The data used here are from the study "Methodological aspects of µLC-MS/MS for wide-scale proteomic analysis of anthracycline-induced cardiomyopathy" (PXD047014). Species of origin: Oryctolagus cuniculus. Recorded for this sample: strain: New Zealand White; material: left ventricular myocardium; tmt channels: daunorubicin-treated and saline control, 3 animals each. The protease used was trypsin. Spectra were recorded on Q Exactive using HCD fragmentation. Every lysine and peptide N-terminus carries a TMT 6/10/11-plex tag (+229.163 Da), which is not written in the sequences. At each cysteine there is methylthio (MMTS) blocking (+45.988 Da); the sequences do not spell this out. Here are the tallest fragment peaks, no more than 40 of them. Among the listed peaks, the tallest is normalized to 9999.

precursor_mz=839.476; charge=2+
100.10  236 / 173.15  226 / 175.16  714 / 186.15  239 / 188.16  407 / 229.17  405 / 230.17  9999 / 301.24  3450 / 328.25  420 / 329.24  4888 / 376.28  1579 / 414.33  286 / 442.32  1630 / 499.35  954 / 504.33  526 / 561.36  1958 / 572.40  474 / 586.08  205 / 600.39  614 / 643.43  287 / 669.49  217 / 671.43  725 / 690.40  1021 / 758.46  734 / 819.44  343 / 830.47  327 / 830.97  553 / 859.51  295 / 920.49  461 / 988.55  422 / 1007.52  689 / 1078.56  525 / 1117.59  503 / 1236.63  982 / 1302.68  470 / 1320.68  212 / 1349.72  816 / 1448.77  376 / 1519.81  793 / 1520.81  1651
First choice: VLGTASTEEGQK 99%
Mods: only the fixed ones | Chemical formula: C66[13C]8H126N16[15N]2O25 | Intensity explained: 85% | Bond coverage: 11 of 11 | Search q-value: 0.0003 | Observed mass: 1676.937 Da | Residues the ladder does not order: none
Interpreted peaks:
- 230.17: cleaved tag
- 301.24: a1
- 329.24: b1
- 376.28: y1
- 414.33: a2
- 442.32: b2
- 499.35: b3
- 504.33: y2
- 561.36: y3
- 572.40: a4
- 600.39: b4
- 643.43: a5
- 671.43: b5
- 690.40: y4
- 758.46: b6
- 819.44: y5
- 830.47: prec-H2O++
- 830.97: prec-NH3++
- 859.51: b7
- 920.49: y6
- 988.55: b8
- 1007.52: y7
- 1078.56: y8
- 1117.59: b9
- 1236.63: y10
- 1302.68: b11
- 1349.72: y11